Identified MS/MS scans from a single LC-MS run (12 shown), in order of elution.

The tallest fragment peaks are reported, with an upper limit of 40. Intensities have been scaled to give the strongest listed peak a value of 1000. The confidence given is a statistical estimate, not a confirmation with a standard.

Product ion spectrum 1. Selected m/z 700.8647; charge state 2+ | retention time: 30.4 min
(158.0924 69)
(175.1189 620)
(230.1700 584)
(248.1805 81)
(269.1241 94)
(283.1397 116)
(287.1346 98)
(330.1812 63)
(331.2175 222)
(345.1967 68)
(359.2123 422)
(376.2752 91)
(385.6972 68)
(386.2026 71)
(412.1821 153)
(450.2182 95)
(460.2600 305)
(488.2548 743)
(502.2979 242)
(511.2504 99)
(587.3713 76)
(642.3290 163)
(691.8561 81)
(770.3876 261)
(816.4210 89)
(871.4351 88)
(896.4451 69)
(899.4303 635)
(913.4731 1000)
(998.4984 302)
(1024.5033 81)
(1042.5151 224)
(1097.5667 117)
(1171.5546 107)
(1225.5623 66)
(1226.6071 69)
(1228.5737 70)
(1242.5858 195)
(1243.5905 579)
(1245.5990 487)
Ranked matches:
- [+229.1629]-EEPGQEVVER (confidence 99%)
PTMs: a TMT 6/10/11-plex tag on the N-terminus
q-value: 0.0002
Fragment ions:
(158.0924 69) (y1-NH3)
(175.1189 620) (y1)
(230.1700 584) (whole tag)
(248.1805 81) (none)
(269.1241 94) (none)
(283.1397 116) (int(PGQ))
(287.1346 98) (y2-NH3)
(330.1812 63) (none)
(331.2175 222) (a1)
(345.1967 68) (none)
(359.2123 422) (b1)
(376.2752 91) (none)
(385.6972 68) (none)
(386.2026 71) (y3-NH3)
(412.1821 153) (int(EPGQ))
(450.2182 95) (none)
(460.2600 305) (a2)
(488.2548 743) (b2)
(502.2979 242) (y4)
(511.2504 99) (int(PGQEV))
(587.3713 76) (none)
(642.3290 163) (b4)
(691.8561 81) (p-H2O²⁺)
(770.3876 261) (b5)
(816.4210 89) (y7)
(871.4351 88) (a6)
(896.4451 69) (y8-NH3)
(899.4303 635) (b6)
(913.4731 1000) (y8)
(998.4984 302) (b7)
(1024.5033 81) (y9-H2O)
(1042.5151 224) (y9)
(1097.5667 117) (b8)
(1171.5546 107) (none)
(1225.5623 66) (none)
(1226.6071 69) (b9)
(1228.5737 70) (none)
(1242.5858 195) (none)
(1243.5905 579) (none)
(1245.5990 487) (none)

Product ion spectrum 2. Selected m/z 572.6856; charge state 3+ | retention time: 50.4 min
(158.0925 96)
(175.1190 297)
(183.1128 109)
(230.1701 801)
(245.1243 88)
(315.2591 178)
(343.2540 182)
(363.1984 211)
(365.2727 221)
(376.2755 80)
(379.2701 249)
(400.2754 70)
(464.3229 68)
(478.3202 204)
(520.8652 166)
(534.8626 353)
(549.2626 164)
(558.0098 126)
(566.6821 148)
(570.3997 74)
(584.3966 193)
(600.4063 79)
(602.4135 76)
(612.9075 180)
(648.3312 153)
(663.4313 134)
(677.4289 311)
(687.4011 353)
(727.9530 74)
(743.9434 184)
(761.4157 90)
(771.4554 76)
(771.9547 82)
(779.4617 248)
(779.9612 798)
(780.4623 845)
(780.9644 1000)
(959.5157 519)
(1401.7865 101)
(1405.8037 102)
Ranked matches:
- [+229.1629]-IGK[+229.1629]PTLVGETSR (confidence 99%)
PTMs: a TMT 6/10/11-plex tag on the N-terminus and a TMT 6/10/11-plex tag on K3
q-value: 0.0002
Fragment ions:
(158.0925 96) (y1-NH3)
(175.1190 297) (y1)
(183.1128 109) (none)
(230.1701 801) (whole tag)
(245.1243 88) (y2-NH3)
(315.2591 178) (a1)
(343.2540 182) (b1)
(363.1984 211) (y3)
(365.2727 221) (none)
(376.2755 80) (none)
(379.2701 249) (b3²⁺)
(400.2754 70) (b2)
(464.3229 68) (none)
(478.3202 204) (b5²⁺)
(520.8652 166) (none)
(534.8626 353) (b6²⁺)
(549.2626 164) (y5)
(558.0098 126) (none)
(566.6821 148) (p-H2O³⁺)
(570.3997 74) (none)
(584.3966 193) (b7²⁺)
(600.4063 79) (none)
(602.4135 76) (none)
(612.9075 180) (b8²⁺)
(648.3312 153) (y6)
(663.4313 134) (none)
(677.4289 311) (b9²⁺)
(687.4011 353) (y11²⁺)
(727.9530 74) (b10²⁺)
(743.9434 184) (none)
(761.4157 90) (y7)
(771.4554 76) (none)
(771.9547 82) (none)
(779.4617 248) (none)
(779.9612 798) (none)
(780.4623 845) (none)
(780.9644 1000) (none)
(959.5157 519) (y9)
(1401.7865 101) (none)
(1405.8037 102) (none)

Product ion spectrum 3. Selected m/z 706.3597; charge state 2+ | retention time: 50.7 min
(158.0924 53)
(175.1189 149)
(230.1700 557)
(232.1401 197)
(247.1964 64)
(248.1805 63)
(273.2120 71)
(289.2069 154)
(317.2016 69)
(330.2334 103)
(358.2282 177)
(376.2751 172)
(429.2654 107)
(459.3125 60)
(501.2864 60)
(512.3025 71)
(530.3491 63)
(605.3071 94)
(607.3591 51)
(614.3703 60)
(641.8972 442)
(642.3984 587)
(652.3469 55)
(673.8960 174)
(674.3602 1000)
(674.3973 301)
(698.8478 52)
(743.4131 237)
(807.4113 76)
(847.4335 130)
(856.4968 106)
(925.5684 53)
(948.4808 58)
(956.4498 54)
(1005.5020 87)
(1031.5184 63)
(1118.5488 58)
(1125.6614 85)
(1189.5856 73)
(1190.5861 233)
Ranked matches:
- [+229.1629]-SM[+15.9949]TIEIMEGR (confidence 99%)
PTMs: a TMT 6/10/11-plex tag on the N-terminus and oxidation on M2
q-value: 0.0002
Fragment ions:
(158.0924 53) (y1-NH3)
(175.1189 149) (y1)
(230.1700 557) (whole tag)
(232.1401 197) (y2)
(247.1964 64) (none)
(248.1805 63) (none)
(273.2120 71) (none)
(289.2069 154) (a1)
(317.2016 69) (b1)
(330.2334 103) (none)
(358.2282 177) (none)
(376.2751 172) (none)
(429.2654 107) (none)
(459.3125 60) (none)
(501.2864 60) (b3-CH4SO)
(512.3025 71) (none)
(530.3491 63) (none)
(605.3071 94) (y5)
(607.3591 51) (none)
(614.3703 60) (b4-CH4SO)
(641.8972 442) (none)
(642.3984 587) (none)
(652.3469 55) (none)
(673.8960 174) (none)
(674.3602 1000) (p-CH4SO²⁺)
(674.3973 301) (none)
(698.8478 52) (none)
(743.4131 237) (b5-CH4SO)
(807.4113 76) (b5)
(847.4335 130) (y7)
(856.4968 106) (b6-CH4SO)
(925.5684 53) (none)
(948.4808 58) (y8)
(956.4498 54) (none)
(1005.5020 87) (none)
(1031.5184 63) (y9-CH4SO)
(1118.5488 58) (none)
(1125.6614 85) (none)
(1189.5856 73) (none)
(1190.5861 233) (none)

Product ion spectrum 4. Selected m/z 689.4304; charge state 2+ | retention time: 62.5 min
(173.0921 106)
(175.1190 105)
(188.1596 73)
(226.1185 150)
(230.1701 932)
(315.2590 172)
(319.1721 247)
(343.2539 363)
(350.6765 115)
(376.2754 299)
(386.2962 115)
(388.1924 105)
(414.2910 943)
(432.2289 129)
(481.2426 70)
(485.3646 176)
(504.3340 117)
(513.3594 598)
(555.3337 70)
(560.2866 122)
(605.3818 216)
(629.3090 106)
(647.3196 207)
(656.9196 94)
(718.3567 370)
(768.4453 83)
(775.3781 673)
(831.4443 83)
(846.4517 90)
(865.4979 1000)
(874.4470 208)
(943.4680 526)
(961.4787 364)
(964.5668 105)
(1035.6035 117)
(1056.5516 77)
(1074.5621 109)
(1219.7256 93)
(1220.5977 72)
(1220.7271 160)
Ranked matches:
- [+229.1629]-LAVPYTQK[+229.1629] (confidence 99%)
PTMs: a TMT 6/10/11-plex tag on the N-terminus and a TMT 6/10/11-plex tag on K8
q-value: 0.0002
Fragment ions:
(173.0921 106) (none)
(175.1190 105) (none)
(188.1596 73) (none)
(226.1185 150) (none)
(230.1701 932) (whole tag)
(315.2590 172) (a1)
(319.1721 247) (none)
(343.2539 363) (b1)
(350.6765 115) (none)
(376.2754 299) (y1)
(386.2962 115) (a2)
(388.1924 105) (none)
(414.2910 943) (b2)
(432.2289 129) (none)
(481.2426 70) (none)
(485.3646 176) (a3)
(504.3340 117) (y2)
(513.3594 598) (b3)
(555.3337 70) (none)
(560.2866 122) (none)
(605.3818 216) (y3)
(629.3090 106) (none)
(647.3196 207) (none)
(656.9196 94) (none)
(718.3567 370) (none)
(768.4453 83) (y4)
(775.3781 673) (none)
(831.4443 83) (none)
(846.4517 90) (none)
(865.4979 1000) (y5)
(874.4470 208) (none)
(943.4680 526) (none)
(961.4787 364) (none)
(964.5668 105) (y6)
(1035.6035 117) (y7)
(1056.5516 77) (none)
(1074.5621 109) (none)
(1219.7256 93) (none)
(1220.5977 72) (none)
(1220.7271 160) (none)

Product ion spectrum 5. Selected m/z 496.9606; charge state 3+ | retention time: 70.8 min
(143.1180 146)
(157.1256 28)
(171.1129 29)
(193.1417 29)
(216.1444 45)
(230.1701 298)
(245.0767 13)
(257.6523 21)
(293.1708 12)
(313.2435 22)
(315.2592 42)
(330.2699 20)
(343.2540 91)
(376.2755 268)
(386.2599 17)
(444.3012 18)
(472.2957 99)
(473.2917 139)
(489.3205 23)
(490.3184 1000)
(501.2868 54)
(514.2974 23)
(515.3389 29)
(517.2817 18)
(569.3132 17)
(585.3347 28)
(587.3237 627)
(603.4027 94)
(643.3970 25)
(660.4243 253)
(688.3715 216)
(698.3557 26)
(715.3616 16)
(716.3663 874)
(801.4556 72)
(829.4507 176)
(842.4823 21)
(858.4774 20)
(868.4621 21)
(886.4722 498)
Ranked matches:
- [+229.1629]-LEDELGINK[+229.1629] (confidence 99%)
PTMs: a TMT 6/10/11-plex tag on the N-terminus and a TMT 6/10/11-plex tag on K9
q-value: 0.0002
Fragment ions:
(143.1180 146) (int(LG-CO))
(157.1256 28) (none)
(171.1129 29) (int(LG))
(193.1417 29) (none)
(216.1444 45) (none)
(230.1701 298) (whole tag)
(245.0767 13) (int(ED))
(257.6523 21) (none)
(293.1708 12) (none)
(313.2435 22) (none)
(315.2592 42) (a1)
(330.2699 20) (none)
(343.2540 91) (b1)
(376.2755 268) (y1)
(386.2599 17) (none)
(444.3012 18) (a2)
(472.2957 99) (b2)
(473.2917 139) (y2-NH3)
(489.3205 23) (none)
(490.3184 1000) (y2)
(501.2868 54) (none)
(514.2974 23) (none)
(515.3389 29) (none)
(517.2817 18) (none)
(569.3132 17) (b3-H2O)
(585.3347 28) (none)
(587.3237 627) (b3)
(603.4027 94) (y3)
(643.3970 25) (y4-NH3)
(660.4243 253) (y4)
(688.3715 216) (a4)
(698.3557 26) (b4-H2O)
(715.3616 16) (none)
(716.3663 874) (b4)
(801.4556 72) (a5)
(829.4507 176) (b5)
(842.4823 21) (none)
(858.4774 20) (a6)
(868.4621 21) (b6-H2O)
(886.4722 498) (b6)

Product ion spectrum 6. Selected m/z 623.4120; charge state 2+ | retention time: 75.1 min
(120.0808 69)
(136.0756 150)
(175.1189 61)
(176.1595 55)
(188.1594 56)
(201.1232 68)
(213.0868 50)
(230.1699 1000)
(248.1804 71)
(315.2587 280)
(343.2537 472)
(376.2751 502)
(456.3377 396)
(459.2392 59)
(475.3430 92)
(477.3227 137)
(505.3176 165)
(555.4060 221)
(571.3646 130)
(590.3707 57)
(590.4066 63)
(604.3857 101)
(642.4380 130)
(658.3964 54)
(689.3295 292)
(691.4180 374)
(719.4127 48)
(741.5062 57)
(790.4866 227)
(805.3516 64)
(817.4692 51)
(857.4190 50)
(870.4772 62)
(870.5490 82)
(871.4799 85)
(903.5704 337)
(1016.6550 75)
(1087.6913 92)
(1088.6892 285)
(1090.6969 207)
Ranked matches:
- [+229.1629]-ILVSVEK[+229.1629] (confidence 99%)
PTMs: a TMT 6/10/11-plex tag on the N-terminus and a TMT 6/10/11-plex tag on K7
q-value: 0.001
Fragment ions:
(120.0808 69) (none)
(136.0756 150) (none)
(175.1189 61) (none)
(176.1595 55) (none)
(188.1594 56) (none)
(201.1232 68) (none)
(213.0868 50) (none)
(230.1699 1000) (whole tag)
(248.1804 71) (none)
(315.2587 280) (a1)
(343.2537 472) (b1)
(376.2751 502) (y1)
(456.3377 396) (b2)
(459.2392 59) (none)
(475.3430 92) (none)
(477.3227 137) (none)
(505.3176 165) (y2)
(555.4060 221) (b3)
(571.3646 130) (none)
(590.3707 57) (none)
(590.4066 63) (none)
(604.3857 101) (y3)
(642.4380 130) (b4)
(658.3964 54) (none)
(689.3295 292) (none)
(691.4180 374) (y4)
(719.4127 48) (none)
(741.5062 57) (b5)
(790.4866 227) (y5)
(805.3516 64) (none)
(817.4692 51) (none)
(857.4190 50) (none)
(870.4772 62) (none)
(870.5490 82) (b6)
(871.4799 85) (none)
(903.5704 337) (y6)
(1016.6550 75) (none)
(1087.6913 92) (none)
(1088.6892 285) (none)
(1090.6969 207) (none)

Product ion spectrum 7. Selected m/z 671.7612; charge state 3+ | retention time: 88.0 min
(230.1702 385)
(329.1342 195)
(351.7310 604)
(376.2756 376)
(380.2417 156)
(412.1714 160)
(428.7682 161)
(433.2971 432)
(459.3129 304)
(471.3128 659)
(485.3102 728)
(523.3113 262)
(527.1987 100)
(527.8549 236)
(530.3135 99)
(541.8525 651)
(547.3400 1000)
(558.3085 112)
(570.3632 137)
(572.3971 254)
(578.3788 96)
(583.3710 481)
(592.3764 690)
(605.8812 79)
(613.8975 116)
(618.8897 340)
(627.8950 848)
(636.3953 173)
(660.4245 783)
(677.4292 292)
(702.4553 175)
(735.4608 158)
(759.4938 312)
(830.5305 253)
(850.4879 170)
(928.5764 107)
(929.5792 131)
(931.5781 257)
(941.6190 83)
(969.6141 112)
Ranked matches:
- [+229.1629]-K[+229.1629]DGPLLTAVINGK[+229.1629] (confidence 99%)
PTMs: a TMT 6/10/11-plex tag on the N-terminus, a TMT 6/10/11-plex tag on K1 and a TMT 6/10/11-plex tag on K13
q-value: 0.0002
Fragment ions:
(230.1702 385) (whole tag)
(329.1342 195) (none)
(351.7310 604) (b2²⁺)
(376.2756 376) (y1)
(380.2417 156) (b3²⁺)
(412.1714 160) (none)
(428.7682 161) (b4²⁺)
(433.2971 432) (y2)
(459.3129 304) (none)
(471.3128 659) (none)
(485.3102 728) (b5²⁺)
(523.3113 262) (none)
(527.1987 100) (none)
(527.8549 236) (none)
(530.3135 99) (y3-NH3)
(541.8525 651) (b6²⁺)
(547.3400 1000) (y3)
(558.3085 112) (none)
(570.3632 137) (none)
(572.3971 254) (none)
(578.3788 96) (none)
(583.3710 481) (b7-H2O²⁺)
(592.3764 690) (b7²⁺)
(605.8812 79) (none)
(613.8975 116) (none)
(618.8897 340) (b8-H2O²⁺)
(627.8950 848) (b8²⁺)
(636.3953 173) (none)
(660.4245 783) (y4)
(677.4292 292) (b9²⁺)
(702.4553 175) (b2)
(735.4608 158) (none)
(759.4938 312) (y5)
(830.5305 253) (y6)
(850.4879 170) (none)
(928.5764 107) (none)
(929.5792 131) (none)
(931.5781 257) (y7)
(941.6190 83) (a5)
(969.6141 112) (b5)

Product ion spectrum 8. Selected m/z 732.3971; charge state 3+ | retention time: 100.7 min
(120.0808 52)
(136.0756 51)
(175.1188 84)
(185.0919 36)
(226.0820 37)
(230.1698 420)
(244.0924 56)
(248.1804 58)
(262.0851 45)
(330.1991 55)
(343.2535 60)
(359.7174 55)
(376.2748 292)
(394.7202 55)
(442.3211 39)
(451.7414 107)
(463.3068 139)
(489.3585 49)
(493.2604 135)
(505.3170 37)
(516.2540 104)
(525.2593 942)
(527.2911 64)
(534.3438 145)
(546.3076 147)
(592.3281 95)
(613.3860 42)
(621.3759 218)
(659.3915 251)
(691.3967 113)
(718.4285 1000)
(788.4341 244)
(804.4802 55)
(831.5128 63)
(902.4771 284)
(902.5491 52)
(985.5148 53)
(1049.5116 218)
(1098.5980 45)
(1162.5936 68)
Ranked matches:
- [+229.1629]-TNTIENM[+15.9949]LMALPSASK[+229.1629] (confidence 99%)
PTMs: a TMT 6/10/11-plex tag on the N-terminus, oxidation on M7 and a TMT 6/10/11-plex tag on K16
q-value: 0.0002
Fragment ions:
(120.0808 52) (none)
(136.0756 51) (none)
(175.1188 84) (none)
(185.0919 36) (int(PS))
(226.0820 37) (int(EN-H2O))
(230.1698 420) (whole tag)
(244.0924 56) (int(EN))
(248.1804 58) (none)
(262.0851 45) (int(NM[+15.9949]))
(330.1991 55) (none)
(343.2535 60) (none)
(359.7174 55) (y5²⁺)
(376.2748 292) (y1)
(394.7202 55) (none)
(442.3211 39) (none)
(451.7414 107) (none)
(463.3068 139) (y2)
(489.3585 49) (none)
(493.2604 135) (none)
(505.3170 37) (none)
(516.2540 104) (none)
(525.2593 942) (none)
(527.2911 64) (none)
(534.3438 145) (y3)
(546.3076 147) (b3)
(592.3281 95) (none)
(613.3860 42) (none)
(621.3759 218) (y4)
(659.3915 251) (b4)
(691.3967 113) (none)
(718.4285 1000) (y5)
(788.4341 244) (b5)
(804.4802 55) (none)
(831.5128 63) (y6)
(902.4771 284) (b6)
(902.5491 52) (y7)
(985.5148 53) (b7-CH4SO)
(1049.5116 218) (b7)
(1098.5980 45) (b8-CH4SO)
(1162.5936 68) (b8)

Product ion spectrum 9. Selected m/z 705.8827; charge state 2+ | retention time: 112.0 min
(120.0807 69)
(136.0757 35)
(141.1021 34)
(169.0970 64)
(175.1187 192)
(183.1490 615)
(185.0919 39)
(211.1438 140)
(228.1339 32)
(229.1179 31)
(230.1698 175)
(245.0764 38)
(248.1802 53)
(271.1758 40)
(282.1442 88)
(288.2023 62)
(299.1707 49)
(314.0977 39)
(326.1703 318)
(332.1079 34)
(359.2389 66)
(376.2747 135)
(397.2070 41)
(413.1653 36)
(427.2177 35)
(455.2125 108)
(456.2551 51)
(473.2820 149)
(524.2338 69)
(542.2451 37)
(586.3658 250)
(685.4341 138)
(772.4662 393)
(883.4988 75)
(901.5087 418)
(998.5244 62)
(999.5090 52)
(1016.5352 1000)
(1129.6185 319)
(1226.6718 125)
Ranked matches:
- [+42.0106]-AAPIDESVLNALR (confidence 99%)
PTMs: acetylation on the N-terminus
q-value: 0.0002
Fragment ions:
(120.0807 69) (none)
(136.0757 35) (none)
(141.1021 34) (int(AP-CO))
(169.0970 64) (int(AP))
(175.1187 192) (y1)
(183.1490 615) (int(PI-CO))
(185.0919 39) (b2)
(211.1438 140) (int(PI))
(228.1339 32) (int(LN))
(229.1179 31) (int(ID))
(230.1698 175) (none)
(245.0764 38) (int(DE))
(248.1802 53) (none)
(271.1758 40) (y2-NH3)
(282.1442 88) (b3)
(288.2023 62) (y2)
(299.1707 49) (int(LNA))
(314.0977 39) (int(DES-H2O))
(326.1703 318) (int(PID))
(332.1079 34) (int(DES))
(359.2389 66) (y3)
(376.2747 135) (none)
(397.2070 41) (int(APID))
(413.1653 36) (none)
(427.2177 35) (none)
(455.2125 108) (int(PIDE))
(456.2551 51) (y4-NH3)
(473.2820 149) (y4)
(524.2338 69) (none)
(542.2451 37) (int(PIDES))
(586.3658 250) (y5)
(685.4341 138) (y6)
(772.4662 393) (y7)
(883.4988 75) (y8-H2O)
(901.5087 418) (y8)
(998.5244 62) (y9-H2O)
(999.5090 52) (y9-NH3)
(1016.5352 1000) (y9)
(1129.6185 319) (y10)
(1226.6718 125) (y11)

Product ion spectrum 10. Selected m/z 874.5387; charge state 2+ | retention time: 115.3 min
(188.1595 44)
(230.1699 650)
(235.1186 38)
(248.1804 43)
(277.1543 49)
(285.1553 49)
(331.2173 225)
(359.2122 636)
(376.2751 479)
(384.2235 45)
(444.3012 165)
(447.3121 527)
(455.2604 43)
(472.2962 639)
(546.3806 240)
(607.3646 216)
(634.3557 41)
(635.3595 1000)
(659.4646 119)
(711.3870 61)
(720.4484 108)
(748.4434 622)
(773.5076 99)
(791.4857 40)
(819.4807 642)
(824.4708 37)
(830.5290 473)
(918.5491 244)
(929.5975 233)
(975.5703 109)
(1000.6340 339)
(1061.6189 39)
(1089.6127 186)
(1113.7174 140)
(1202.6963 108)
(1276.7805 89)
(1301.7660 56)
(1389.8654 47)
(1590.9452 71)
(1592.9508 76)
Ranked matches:
- [+229.1629]-ELYIAVGNLVAK[+229.1629] (confidence 99%)
PTMs: a TMT 6/10/11-plex tag on the N-terminus and a TMT 6/10/11-plex tag on K12
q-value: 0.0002
Fragment ions:
(188.1595 44) (none)
(230.1699 650) (whole tag)
(235.1186 38) (none)
(248.1804 43) (none)
(277.1543 49) (int(LY))
(285.1553 49) (int(GNL))
(331.2173 225) (a1)
(359.2122 636) (b1)
(376.2751 479) (y1)
(384.2235 45) (int(VGNL))
(444.3012 165) (a2)
(447.3121 527) (y2)
(455.2604 43) (none)
(472.2962 639) (b2)
(546.3806 240) (y3)
(607.3646 216) (a3)
(634.3557 41) (none)
(635.3595 1000) (b3)
(659.4646 119) (y4)
(711.3870 61) (none)
(720.4484 108) (a4)
(748.4434 622) (b4)
(773.5076 99) (y5)
(791.4857 40) (a5)
(819.4807 642) (b5)
(824.4708 37) (none)
(830.5290 473) (y6)
(918.5491 244) (b6)
(929.5975 233) (y7)
(975.5703 109) (b7)
(1000.6340 339) (y8)
(1061.6189 39) (a8)
(1089.6127 186) (b8)
(1113.7174 140) (y9)
(1202.6963 108) (b9)
(1276.7805 89) (y10)
(1301.7660 56) (b10)
(1389.8654 47) (y11)
(1590.9452 71) (none)
(1592.9508 76) (none)

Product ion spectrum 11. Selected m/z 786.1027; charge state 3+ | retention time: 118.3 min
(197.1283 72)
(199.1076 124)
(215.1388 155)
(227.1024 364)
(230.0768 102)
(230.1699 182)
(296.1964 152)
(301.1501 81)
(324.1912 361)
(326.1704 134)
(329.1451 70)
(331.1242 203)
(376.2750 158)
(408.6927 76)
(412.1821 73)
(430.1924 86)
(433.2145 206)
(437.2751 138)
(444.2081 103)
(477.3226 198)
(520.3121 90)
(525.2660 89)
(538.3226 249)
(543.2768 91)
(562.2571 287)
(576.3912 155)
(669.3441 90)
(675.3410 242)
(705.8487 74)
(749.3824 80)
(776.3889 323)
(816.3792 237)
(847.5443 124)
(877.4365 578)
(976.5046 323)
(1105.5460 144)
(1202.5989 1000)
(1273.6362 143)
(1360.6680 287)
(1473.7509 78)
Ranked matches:
- [+229.1629]-FYEM[+15.9949]PAQLNAVGTLVTK[+229.1629] (confidence 90%)
PTMs: a TMT 6/10/11-plex tag on the N-terminus, oxidation on M4 and a TMT 6/10/11-plex tag on K17
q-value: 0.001
Fragment ions:
(197.1283 72) (none)
(199.1076 124) (none)
(215.1388 155) (none)
(227.1024 364) (none)
(230.0768 102) (none)
(230.1699 182) (whole tag)
(296.1964 152) (none)
(301.1501 81) (none)
(324.1912 361) (none)
(326.1704 134) (none)
(329.1451 70) (none)
(331.1242 203) (none)
(376.2750 158) (y1)
(408.6927 76) (none)
(412.1821 73) (none)
(430.1924 86) (none)
(433.2145 206) (none)
(437.2751 138) (none)
(444.2081 103) (none)
(477.3226 198) (y2)
(520.3121 90) (none)
(525.2660 89) (none)
(538.3226 249) (none)
(543.2768 91) (none)
(562.2571 287) (none)
(576.3912 155) (y3)
(669.3441 90) (b3)
(675.3410 242) (none)
(705.8487 74) (none)
(749.3824 80) (none)
(776.3889 323) (none)
(816.3792 237) (b4)
(847.5443 124) (y6)
(877.4365 578) (none)
(976.5046 323) (none)
(1105.5460 144) (none)
(1202.5989 1000) (none)
(1273.6362 143) (none)
(1360.6680 287) (none)
(1473.7509 78) (none)

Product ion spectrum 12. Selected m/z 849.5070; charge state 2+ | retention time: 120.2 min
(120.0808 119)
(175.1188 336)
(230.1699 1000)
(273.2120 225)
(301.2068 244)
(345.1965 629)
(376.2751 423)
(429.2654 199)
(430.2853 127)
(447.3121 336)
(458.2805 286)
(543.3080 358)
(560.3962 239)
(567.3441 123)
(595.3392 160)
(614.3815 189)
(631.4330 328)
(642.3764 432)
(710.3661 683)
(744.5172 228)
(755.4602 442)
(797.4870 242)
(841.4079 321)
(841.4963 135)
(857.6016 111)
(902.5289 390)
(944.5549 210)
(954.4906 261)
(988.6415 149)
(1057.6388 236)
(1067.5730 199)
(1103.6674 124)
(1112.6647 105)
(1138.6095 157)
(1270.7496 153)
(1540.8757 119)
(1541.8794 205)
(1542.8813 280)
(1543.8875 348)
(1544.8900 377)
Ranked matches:
- [+229.1629]-DLHDMLLALAK[+229.1629] (confidence 99%)
PTMs: a TMT 6/10/11-plex tag on the N-terminus and a TMT 6/10/11-plex tag on K11
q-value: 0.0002
Fragment ions:
(120.0808 119) (none)
(175.1188 336) (none)
(230.1699 1000) (whole tag)
(273.2120 225) (none)
(301.2068 244) (none)
(345.1965 629) (b1)
(376.2751 423) (y1)
(429.2654 199) (none)
(430.2853 127) (a2)
(447.3121 336) (y2)
(458.2805 286) (b2)
(543.3080 358) (none)
(560.3962 239) (y3)
(567.3441 123) (a3)
(595.3392 160) (b3)
(614.3815 189) (none)
(631.4330 328) (y4)
(642.3764 432) (none)
(710.3661 683) (b4)
(744.5172 228) (y5)
(755.4602 442) (none)
(797.4870 242) (none)
(841.4079 321) (b5)
(841.4963 135) (none)
(857.6016 111) (y6)
(902.5289 390) (none)
(944.5549 210) (none)
(954.4906 261) (b6)
(988.6415 149) (y7)
(1057.6388 236) (none)
(1067.5730 199) (b7)
(1103.6674 124) (y8)
(1112.6647 105) (none)
(1138.6095 157) (b8)
(1270.7496 153) (none)
(1540.8757 119) (none)
(1541.8794 205) (none)
(1542.8813 280) (none)
(1543.8875 348) (none)
(1544.8900 377) (none)

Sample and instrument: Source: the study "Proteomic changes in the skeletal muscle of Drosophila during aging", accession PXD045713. The biological source of the sample is Drosophila melanogaster. For digestion, trypsin was used. Which instrument and fragmentation? Orbitrap Fusion and HCD.